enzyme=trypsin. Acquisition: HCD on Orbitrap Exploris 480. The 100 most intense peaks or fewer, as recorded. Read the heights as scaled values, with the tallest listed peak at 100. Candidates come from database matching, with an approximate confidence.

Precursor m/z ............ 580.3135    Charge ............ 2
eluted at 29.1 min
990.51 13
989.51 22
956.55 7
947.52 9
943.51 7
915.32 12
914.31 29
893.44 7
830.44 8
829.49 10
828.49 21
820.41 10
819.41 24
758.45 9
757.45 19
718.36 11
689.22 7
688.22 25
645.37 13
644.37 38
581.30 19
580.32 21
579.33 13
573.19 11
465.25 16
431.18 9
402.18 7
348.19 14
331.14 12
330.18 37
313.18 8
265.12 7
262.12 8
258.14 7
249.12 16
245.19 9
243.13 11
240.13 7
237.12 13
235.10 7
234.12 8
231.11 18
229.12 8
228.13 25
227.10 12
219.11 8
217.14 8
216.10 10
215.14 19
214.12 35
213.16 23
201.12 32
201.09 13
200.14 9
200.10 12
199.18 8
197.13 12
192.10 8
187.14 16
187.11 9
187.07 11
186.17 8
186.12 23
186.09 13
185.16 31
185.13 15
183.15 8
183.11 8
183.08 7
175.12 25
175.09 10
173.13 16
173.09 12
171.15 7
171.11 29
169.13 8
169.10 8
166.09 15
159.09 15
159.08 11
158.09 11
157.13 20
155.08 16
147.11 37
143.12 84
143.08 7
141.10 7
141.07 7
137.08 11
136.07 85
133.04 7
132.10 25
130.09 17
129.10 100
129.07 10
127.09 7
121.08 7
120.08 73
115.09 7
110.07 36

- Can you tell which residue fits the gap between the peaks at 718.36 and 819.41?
  The step is 101.05; threonine (T) has residue mass 101.05 and matches it.

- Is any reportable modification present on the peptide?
  No, none.

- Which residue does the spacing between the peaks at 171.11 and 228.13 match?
  Taking the difference yields 57.02, in agreement with glycine (G), residue mass 57.02.

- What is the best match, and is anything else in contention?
  GIGLTAEEIEK
Estimated probability: 99%

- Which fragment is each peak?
  - 147.11: y1
- 718.36: y6
- 819.41: y7
- 989.51: y9
- 171.11: b2
- 228.13: b3
- 129.10: y1-H2O
- 130.09: y1-NH3
- 258.14: y2-H2O
- 143.12: a2
- 200.14: a3
- 820.41: y7 isotope
- 990.51: y9 isotope

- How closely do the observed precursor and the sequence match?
  Calculation gives m/z 580.3139, hence an error of -0.7 ppm.

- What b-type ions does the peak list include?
  b2 and b3.

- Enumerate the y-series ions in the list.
  y1, y6, y7 and y9.